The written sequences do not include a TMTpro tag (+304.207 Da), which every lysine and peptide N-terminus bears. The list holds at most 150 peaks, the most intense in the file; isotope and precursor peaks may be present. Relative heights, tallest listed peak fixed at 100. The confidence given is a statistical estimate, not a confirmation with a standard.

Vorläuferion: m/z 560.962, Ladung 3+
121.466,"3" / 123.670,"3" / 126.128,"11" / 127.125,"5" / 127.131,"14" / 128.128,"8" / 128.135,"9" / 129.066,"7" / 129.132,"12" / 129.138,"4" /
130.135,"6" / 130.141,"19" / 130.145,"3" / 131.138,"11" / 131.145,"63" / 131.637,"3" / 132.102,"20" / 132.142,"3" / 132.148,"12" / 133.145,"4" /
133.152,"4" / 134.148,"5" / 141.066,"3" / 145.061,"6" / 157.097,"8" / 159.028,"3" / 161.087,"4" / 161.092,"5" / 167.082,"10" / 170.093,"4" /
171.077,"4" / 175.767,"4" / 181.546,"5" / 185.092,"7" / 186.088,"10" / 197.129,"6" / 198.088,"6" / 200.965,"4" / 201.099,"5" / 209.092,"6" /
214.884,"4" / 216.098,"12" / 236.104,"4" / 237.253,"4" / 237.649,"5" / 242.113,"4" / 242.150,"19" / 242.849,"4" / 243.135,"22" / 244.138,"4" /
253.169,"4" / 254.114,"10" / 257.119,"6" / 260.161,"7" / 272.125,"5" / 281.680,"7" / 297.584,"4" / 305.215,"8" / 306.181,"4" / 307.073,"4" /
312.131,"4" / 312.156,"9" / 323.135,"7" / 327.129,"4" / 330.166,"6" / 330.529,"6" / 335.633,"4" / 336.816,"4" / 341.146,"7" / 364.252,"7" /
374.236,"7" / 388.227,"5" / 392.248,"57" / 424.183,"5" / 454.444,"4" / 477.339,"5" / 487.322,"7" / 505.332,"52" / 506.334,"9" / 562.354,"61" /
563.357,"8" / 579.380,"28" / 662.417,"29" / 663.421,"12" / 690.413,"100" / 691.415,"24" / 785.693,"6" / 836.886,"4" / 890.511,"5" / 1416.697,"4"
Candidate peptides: {"SLGQPSSSTAGGSQL": "90%"}
Modifications: only the fixed ones | Elemental formula: C63[13C]7H118N18[15N]2O27 | Calculated mass: 1679.8651 Da | Bonds covered: 4 of 14 | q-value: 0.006 | Source protein: Syntaphilin (Snph, Q80U23) | Protein positions: 481-495 | Organism: Mus musculus | Precursor neutral mass: 1679.864 Da
Explained peaks: 126.13 tag reporter; 127.13 tag reporter; 127.13 tag reporter; 128.13 tag reporter; 128.14 tag reporter; 129.07 internal-AG; 129.13 tag reporter; 129.14 tag reporter; 130.14 tag reporter; 130.14 tag reporter; 130.15 tag reporter; 131.14 tag reporter; 131.15 tag reporter; 132.14 tag reporter; 132.15 tag reporter; 133.15 tag reporter; 133.15 tag reporter; 134.15 tag reporter; 145.06 internal-GS; 157.10 internal-PS-CO; 167.08 internal-PS-H2O; 185.09 internal-PS; 186.09 internal-GQ; 198.09 internal-SQ-H2O; 216.10 internal-SQ; 242.15 y2-H2O; 243.14 y2-NH3; 244.14 y2-NH3 isotope; 254.11 internal-PSS-H2O; 260.16 y2; 272.13 internal-PSS; 305.22 whole tag; 330.17 y3-NH3; 364.25 a1; 392.25 b1; 477.34 a2; 487.32 b2-H2O; 505.33 b2; 506.33 b2 isotope; 662.42 a4; 663.42 a4 isotope; 690.41 b4; 691.42 b4 isotope

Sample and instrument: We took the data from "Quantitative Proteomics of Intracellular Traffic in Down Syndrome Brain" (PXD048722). Organism: Mus musculus. Conditions of this sample: strain: Ts65Dn x B6C3F1 offspring; material: cerebral cortex synaptic fraction; extract: Triton-insoluble synaptic fraction. Proteins were digested with trypsin. MS instrument: Orbitrap Fusion.